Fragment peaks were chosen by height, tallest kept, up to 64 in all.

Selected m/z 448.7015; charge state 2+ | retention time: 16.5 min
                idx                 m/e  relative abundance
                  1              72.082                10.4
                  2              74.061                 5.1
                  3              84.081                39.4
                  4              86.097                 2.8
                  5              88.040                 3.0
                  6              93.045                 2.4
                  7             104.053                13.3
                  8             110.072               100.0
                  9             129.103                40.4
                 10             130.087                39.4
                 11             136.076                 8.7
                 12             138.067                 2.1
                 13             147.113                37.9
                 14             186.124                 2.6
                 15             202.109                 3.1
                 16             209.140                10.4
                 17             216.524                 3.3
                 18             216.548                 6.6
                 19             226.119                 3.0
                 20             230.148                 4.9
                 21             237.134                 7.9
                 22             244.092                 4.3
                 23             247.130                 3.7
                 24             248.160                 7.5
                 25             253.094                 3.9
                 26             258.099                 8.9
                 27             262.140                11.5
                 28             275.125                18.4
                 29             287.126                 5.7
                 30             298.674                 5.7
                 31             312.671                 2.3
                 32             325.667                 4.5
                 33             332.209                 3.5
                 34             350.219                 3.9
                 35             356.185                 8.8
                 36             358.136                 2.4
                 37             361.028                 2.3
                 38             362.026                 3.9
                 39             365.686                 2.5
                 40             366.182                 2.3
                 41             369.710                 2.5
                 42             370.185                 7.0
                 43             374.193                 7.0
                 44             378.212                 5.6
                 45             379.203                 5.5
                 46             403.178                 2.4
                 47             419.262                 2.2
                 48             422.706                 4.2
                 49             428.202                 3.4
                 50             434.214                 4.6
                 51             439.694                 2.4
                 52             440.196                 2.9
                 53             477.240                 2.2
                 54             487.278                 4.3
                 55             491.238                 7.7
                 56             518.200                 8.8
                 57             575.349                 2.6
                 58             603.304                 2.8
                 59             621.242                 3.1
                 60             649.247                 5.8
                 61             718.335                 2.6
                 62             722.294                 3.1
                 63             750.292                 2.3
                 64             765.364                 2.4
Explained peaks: y_1 +K (147.113); y_2 +T (248.160); y_3 +M (379.203); y_5 2+ +RD (325.667); y_6 +D (765.364); b_3 +MDR (403.178); b_4 +D (518.200); b_5 +M (649.247); b_6 +T (750.292); y_1-H2O (129.103); y_1-NH3 (130.087); y_2-H2O (230.148); a_6 (722.294); prec-H2O 2+ (439.694); prec-NH3 2+ (440.196); imm T (74.061); imm K-NH3 (84.081); imm D (88.040); imm M (104.053)
Top candidate: MDRDMTK (very strong, 99%)
Modified residues: none
Elemental formula: C34H61N11O13S2
Mass error: -0.8 ppm
Explained intensity: 42%
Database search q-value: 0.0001
Source protein: HECT domain E3 ubiquitin protein ligase 4 (Hectd4, E9Q2E4)
Residues the ladder does not order: none

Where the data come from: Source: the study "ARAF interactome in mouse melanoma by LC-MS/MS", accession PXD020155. Species sampled: Mus musculus. Sample details: strain: NRAS-mutated mouse melanoma cells; material: cultured melanoma cells; medium: HAM F-12 with 10% fetal bovine serum; extract: anti-ARAF immunoprecipitation, on-bead tryptic digest. The enzyme used for digestion was trypsin. Instrument: Q Exactive HF-X (fragmentation by HCD).